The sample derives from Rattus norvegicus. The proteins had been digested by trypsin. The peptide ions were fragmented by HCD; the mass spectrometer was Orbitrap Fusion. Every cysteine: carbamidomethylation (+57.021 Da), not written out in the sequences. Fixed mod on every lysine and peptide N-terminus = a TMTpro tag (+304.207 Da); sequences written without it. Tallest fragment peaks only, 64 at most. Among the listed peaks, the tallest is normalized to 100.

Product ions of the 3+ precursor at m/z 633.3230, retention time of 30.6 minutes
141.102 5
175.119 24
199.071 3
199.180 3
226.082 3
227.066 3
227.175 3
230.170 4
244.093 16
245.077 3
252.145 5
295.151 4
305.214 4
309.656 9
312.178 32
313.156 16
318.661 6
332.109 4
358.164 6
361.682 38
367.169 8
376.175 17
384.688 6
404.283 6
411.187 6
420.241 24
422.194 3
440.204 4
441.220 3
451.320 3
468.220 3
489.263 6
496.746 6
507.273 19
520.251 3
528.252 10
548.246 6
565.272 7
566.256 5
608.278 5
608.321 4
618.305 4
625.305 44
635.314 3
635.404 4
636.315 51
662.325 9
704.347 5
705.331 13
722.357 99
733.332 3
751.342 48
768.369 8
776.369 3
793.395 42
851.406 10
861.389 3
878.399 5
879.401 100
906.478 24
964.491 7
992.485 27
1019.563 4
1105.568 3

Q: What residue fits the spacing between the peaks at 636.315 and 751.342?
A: The spacing of 115.027 matches aspartate (D), whose residue mass is 115.027.

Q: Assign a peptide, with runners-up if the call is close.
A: DSEDQLLAPPSEHR [secure, 99%]

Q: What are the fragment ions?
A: 879.401 b(5), 722.357 y(6), 636.315 b(3), 751.342 b(4), 625.305 y(5), 793.395 y(7), 361.682 y(6)^2, 312.178 y(2), 992.485 b(6), 420.241 b(1), 906.478 y(8), 175.119 y(1), 507.273 b(2), 313.156 y(5)^2, 244.093 int. DQ, 705.331 y(6)-17, 851.406 a(5), 528.252 y(4), 964.491 a(6), 548.246 int. PPSEH, 489.263 b(2)-18, 411.187 int. PPSE, 608.278 y(5)-17, 704.347 y(6)-18, 618.305 b(3)-18, 1019.563 y(9), 332.109 int. SED, 608.321 a(3), 295.151 y(2)-17, 305.214 tag ion, 227.066 int. ED-18, 861.389 b(5)-18, 733.332 b(4)-18, 199.180 int. LL-28, 1105.568 b(7), 245.077 int. ED, 227.175 int. LL, 776.369 y(7)-17, 441.220 y(3)

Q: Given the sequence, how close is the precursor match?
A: Calculated m/z: 633.3240; error: -1.6 ppm.